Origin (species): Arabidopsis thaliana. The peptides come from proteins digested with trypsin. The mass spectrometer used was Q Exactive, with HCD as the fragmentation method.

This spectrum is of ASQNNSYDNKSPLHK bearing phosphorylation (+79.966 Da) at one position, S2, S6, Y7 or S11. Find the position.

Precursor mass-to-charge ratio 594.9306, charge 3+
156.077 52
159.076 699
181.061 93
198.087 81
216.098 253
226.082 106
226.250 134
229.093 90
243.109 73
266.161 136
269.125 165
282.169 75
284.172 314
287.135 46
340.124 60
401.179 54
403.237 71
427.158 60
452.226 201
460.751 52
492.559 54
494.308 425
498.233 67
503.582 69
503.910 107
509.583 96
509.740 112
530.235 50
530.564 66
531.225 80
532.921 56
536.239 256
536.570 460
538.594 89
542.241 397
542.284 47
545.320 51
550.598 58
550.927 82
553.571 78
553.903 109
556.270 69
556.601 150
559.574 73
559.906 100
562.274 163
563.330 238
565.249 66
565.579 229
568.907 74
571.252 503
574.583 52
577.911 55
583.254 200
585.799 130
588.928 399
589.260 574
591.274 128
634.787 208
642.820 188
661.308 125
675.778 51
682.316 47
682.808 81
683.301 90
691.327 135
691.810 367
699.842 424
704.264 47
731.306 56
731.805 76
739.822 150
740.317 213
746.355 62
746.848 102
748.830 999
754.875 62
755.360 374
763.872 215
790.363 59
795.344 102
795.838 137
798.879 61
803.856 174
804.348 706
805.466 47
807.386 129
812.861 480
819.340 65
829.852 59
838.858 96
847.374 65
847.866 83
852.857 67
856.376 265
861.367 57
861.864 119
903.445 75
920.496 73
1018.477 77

Take y7++ at 452.226, y8++ at 509.740 and y5 at 661.308: this evidence fits S11 and not Y7. Putting the modification on S11 matches y7++ at 452.226, y9++ at 591.274 and y5 at 661.308; putting it on S6 does not. Take b2 at 159.076, y12++ at 748.830 and y13++ at 812.861: this evidence fits S11 and not S2. Assigned site S11: ASQNNSYDNKS(+79.97)PLHK.

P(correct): 99%
Assigned peaks: 284.172 (y2) | 494.308 (y4) | 661.308 (y5) | 903.445 (y7) | 452.226 (y7++) | 1018.477 (y8) | 509.740 (y8++) | 591.274 (y9++) | 634.787 (y10++) | 691.810 (y11++) | 748.830 (y12++) | 812.861 (y13++) | 542.241 (y13+++) | 856.376 (y14++) | 571.252 (y14+++) | 159.076 (b2) | 287.135 (b3) | 401.179 (b4) | 266.161 (y2-H2O) | 563.330 (y5-H3PO4) | 282.169 (y5-H3PO4++) | 805.466 (y7-H3PO4) | 403.237 (y7-H3PO4++) | 920.496 (y8-H3PO4) | 460.751 (y8-H3PO4++) | 542.284 (y9-H3PO4++) | 585.799 (y10-H3PO4++) | 642.820 (y11-H3PO4++) | 682.808 (y11-H2O++) | 683.301 (y11-NH3++) | 699.842 (y12-H3PO4++) | 739.822 (y12-H2O++) | 740.317 (y12-NH3++) | 763.872 (y13-H3PO4++) | 803.856 (y13-H2O++) | 804.348 (y13-NH3++) | 807.386 (y14-H3PO4++) | 847.374 (y14-H2O++) | 847.866 (y14-NH3++) | 269.125 (b3-H2O) | 562.274 (precursor-H3PO4+++) | 588.928 (precursor-H2O+++) | 589.260 (precursor-NH3+++) | 198.087 (internal SQ-H2O) | 216.098 (internal SQ) | 229.093 (internal NN) | 243.109 (internal QN)